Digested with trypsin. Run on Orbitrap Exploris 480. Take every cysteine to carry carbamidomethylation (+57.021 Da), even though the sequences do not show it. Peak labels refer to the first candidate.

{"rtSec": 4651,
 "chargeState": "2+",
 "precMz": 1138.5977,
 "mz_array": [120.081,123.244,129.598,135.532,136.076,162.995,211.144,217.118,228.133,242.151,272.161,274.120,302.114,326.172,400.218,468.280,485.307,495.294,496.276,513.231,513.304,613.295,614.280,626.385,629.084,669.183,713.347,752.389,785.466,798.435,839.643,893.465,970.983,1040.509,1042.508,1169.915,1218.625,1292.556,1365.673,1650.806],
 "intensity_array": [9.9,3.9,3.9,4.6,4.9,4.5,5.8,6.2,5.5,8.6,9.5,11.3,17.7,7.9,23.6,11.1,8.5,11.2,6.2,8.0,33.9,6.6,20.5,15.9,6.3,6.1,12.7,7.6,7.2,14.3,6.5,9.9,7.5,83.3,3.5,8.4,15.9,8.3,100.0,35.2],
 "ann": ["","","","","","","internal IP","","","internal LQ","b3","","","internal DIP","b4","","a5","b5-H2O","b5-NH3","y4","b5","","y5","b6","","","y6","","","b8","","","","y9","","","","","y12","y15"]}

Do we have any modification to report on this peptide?
None to report.

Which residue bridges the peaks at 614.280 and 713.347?
For a gap of 99.067, the match is valine (V), with residue mass 99.068.

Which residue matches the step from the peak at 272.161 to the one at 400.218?
They sit 128.057 apart, and that matches glutamine (Q) (residue mass 128.059).

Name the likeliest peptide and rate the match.
TGLQLIGDIPLDPMVVTHDLE (confidence 99%)

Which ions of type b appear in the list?
b3, b4, b5, b6 and b8.

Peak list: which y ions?
y4, y5, y6, y9, y12 and y15.